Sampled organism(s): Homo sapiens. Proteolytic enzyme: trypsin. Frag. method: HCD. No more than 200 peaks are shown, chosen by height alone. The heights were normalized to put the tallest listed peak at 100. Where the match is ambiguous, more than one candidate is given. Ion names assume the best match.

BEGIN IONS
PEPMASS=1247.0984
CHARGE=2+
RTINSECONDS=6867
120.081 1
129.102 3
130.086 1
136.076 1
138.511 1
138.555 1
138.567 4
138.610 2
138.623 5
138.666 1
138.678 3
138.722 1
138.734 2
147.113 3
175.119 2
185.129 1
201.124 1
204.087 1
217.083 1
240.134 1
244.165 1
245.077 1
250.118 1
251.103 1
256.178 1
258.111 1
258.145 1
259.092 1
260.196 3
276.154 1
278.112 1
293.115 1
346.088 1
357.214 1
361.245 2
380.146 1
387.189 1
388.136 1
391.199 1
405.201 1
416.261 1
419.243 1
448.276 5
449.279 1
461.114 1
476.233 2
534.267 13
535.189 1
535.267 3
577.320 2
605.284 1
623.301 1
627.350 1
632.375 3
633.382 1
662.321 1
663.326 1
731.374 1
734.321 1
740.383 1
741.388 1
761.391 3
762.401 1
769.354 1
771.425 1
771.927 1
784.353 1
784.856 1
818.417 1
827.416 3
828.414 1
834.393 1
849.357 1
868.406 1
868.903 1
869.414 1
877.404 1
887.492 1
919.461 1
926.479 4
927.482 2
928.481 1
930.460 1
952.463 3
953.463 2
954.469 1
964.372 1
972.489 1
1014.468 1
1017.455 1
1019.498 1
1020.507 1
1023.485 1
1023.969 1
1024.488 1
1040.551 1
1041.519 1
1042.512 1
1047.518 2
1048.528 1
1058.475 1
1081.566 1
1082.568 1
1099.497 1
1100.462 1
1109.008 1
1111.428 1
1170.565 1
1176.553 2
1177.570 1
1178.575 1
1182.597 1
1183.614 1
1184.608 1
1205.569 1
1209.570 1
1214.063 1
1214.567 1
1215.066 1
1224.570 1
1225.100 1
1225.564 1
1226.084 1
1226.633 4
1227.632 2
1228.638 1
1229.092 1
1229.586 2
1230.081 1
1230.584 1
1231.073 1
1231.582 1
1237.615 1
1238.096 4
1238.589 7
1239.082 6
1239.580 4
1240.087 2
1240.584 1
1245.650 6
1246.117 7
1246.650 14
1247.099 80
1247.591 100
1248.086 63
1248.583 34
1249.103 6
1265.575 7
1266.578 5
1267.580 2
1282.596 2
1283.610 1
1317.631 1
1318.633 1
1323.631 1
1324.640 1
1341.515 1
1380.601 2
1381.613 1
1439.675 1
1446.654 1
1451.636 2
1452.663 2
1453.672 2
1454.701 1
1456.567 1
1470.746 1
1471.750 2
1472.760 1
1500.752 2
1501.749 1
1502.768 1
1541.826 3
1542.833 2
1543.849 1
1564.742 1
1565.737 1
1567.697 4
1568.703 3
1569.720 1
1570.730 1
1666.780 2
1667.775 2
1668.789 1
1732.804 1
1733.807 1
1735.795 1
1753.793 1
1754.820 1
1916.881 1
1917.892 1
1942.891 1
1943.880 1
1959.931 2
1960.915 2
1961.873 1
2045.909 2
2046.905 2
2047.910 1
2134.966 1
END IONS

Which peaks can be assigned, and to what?
1247.591 [p^2 13C]; 1247.099 [p^2]; 1248.086 [p^2 13C2]; 1248.583 [p^2 13C3]; 534.267 [b4]; 1238.589 [p-NH3^2]; 1239.082 [p-NH3^2 13C]; 448.276 [y4]; 1238.096 [p-H2O^2]; 1239.580 [p-NH3^2 13C2]; 1567.697 [b13]; 926.479 [y8]; 147.113 [y1]; 535.267 [b4 13C]; 827.416 [y7]; 129.102 [y1-H2O]; 761.391 [b6]; 1568.703 [b13 13C]; 260.196 [y2]; 1666.780 [b14]; 927.482 [y8 13C]; 1667.775 [b14 13C]; 577.320 [y5]; 1452.663 [b12]; 1240.087 [p-NH3^2 13C3]; 1176.553 [b10]; 1453.672 [b12 13C]; 361.245 [y3]; 1959.931 [y17]; 1047.518 [b9]; 2046.905 [b17 13C]; 2045.909 [b17]; 828.414 [y7 13C]; 740.383 [y6]; 1668.789 [b14 13C2]; 1753.793 [b15]; 1041.519 [y9]; 1943.880 [y17-NH3 13C]; 1569.720 [b13 13C2]; 662.321 [b5]; 130.086 [y1-NH3]; 784.353 [b13^2]; 762.401 [b6 13C]; 136.076 [imm. Y]; 1323.631 [b11]; 449.279 [y4 13C]; 784.856 [b13^2 13C]; 2047.910 [b17 13C2]; 1942.891 [y17-NH3]; 120.081 [imm. F]; 258.145 [int VGT]; 663.326 [b5 13C]; 919.461 [b8]; 868.903 [b15-H2O^2 13C]; 1917.892 [b16 13C]; 868.406 [b15-H2O^2]; 1048.528 [b9 13C]; 380.146 [int SYE]; 928.481 [y8 13C2]; 245.077 [int ED]; 1732.804 [y15]; 741.388 [y6 13C]; 1318.633 [y11 13C]; 1023.485 [y9-H2O]; 1916.881 [b16]; 1170.565 [y10]; 1733.807 [y15 13C]; 419.243 [b3]; 818.417 [b7]; 1024.488 [y9-H2O 13C]; 1317.631 [y11]; 251.103 [int SY]; 1570.730 [b13 13C3]; 1735.795 [b15-H2O]; 1446.654 [y12]; 1014.468 [b17-H2O^2]; 1058.475 [b18-NH3^2]; 293.115 [int YE]; 240.134 [int VGT-H2O]; 1324.640 [b11 13C]; 217.083 [int ES]; 877.404 [b15^2]; 256.178 [b2]; 258.111 [int QE]

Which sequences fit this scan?
1. RVYDQVGTQEFEDVSYESTLK (near certain, 99%)

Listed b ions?
b2, b3, b4, b5, b6, b7, b8, b9, b10, b11, b12, b13, b14, b15, b16 and b17.

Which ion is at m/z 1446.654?
The signal at m/z 1446.654 corresponds to y12, namely the last 12 residues (EFEDVSYESTLK), charge 1+.

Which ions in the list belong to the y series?
y1, y2, y3, y4, y5, y6, y7, y8, y9, y10, y11, y12, y15 and y17.